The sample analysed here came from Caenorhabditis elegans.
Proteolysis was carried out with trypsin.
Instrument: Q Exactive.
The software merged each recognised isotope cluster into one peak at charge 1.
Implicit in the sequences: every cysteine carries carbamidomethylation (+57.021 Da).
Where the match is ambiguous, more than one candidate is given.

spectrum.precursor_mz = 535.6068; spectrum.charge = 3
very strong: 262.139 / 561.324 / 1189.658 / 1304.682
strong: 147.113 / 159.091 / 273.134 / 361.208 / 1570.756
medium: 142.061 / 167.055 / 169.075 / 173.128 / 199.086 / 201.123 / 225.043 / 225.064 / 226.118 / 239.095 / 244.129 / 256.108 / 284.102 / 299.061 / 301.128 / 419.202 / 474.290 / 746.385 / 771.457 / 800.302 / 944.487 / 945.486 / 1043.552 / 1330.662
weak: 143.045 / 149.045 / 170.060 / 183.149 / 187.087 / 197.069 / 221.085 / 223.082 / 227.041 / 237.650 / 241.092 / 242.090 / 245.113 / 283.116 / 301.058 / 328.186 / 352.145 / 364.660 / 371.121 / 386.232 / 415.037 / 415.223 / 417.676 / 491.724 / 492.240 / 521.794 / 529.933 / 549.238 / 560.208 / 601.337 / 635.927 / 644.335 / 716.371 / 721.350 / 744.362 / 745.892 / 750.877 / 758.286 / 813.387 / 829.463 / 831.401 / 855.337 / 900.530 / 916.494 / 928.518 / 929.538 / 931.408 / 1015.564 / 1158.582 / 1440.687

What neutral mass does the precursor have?
It comes to 1603.799 Da, via (m/z − 1.00728) × 3.

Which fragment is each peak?
* 1304.682 = y11
* 1189.658 = y10
* 262.139 = y2
* 561.324 = y5
* 273.134 = a2
* 159.091 = imm(W)
* 147.113 = y1
* 361.208 = y3
* 771.457 = y7
* 284.102 = b2-NH3
* 173.128 = int. IS-CO
* 201.123 = int. IS
* 474.290 = y4
* 301.128 = b2
* 244.129 = y2-H2O
* 419.202 = int. DFR
* 283.116 = b2-H2O
* 931.408 = b7
* 386.232 = y7++
* 521.794 = y9++
* 745.892 = y12++
* 245.113 = y2-NH3
* 644.335 = y11-NH3++
* 1440.687 = b12-H2O
* 417.676 = b6++
* 721.350 = b12-NH3++
* 237.650 = y4++
* 529.933 = prec-NH3+++
* 328.186 = int. LVD

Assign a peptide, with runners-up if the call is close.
{"NWDFRDPISLVDK": 0.99}

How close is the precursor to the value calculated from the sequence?
The m/z calculates to 535.6071, so the error is -0.6 ppm.

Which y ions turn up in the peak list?
y1, y2, y3, y4, y5, y7, y9, y10, y11 and y12.